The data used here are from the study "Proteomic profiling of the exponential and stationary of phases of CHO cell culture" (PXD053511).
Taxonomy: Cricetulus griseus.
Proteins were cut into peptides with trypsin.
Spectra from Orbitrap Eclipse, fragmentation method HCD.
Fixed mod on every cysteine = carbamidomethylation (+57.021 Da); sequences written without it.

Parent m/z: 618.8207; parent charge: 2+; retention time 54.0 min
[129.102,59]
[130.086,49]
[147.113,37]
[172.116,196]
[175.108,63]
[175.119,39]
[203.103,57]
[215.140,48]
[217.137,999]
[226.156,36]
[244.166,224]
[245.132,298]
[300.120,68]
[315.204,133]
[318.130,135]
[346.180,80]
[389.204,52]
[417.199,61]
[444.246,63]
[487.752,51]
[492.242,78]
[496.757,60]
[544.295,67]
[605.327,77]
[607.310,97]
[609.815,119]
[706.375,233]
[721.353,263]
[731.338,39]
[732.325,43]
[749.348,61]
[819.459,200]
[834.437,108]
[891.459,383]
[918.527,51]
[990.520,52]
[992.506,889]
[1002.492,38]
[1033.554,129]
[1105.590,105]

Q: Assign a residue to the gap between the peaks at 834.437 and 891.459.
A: That is a gap of 57.022, so it matches glycine (G) (residue mass 57.021).

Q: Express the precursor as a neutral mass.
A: 1235.627 Da, calculated as (m/z − 1.00728) × 2.

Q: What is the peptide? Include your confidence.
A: MLTGLNYEAPK (secure)

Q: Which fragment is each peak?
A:
y1+ 147.113
y2+ 244.166
y3+ 315.204
y4+ 444.246
y5+ 607.310
y6+ 721.353
y7+ 834.437
y8+ 891.459
y9+ 992.506
y9++ 496.757
y10+ 1105.590
b2+ 245.132
b3+ 346.180
y1-H2O+ 129.102
y1-NH3+ 130.086
y2-H2O+ 226.156
y9-H2O++ 487.752
y10-H2O++ 544.295
a2+ 217.137
parent-H2O++ 609.815
internal-LT 215.140
Another precursor seems to contribute: TTDVLTITTDR (2+, m/z 618.33): y1+ 175.119, b2+ 203.103, b3+ 318.130, b4+ 417.199, y4+ 492.242, y5+ 605.327, y6+ 706.375, y7+ 819.459, y8+ 918.527, y9+ 1033.554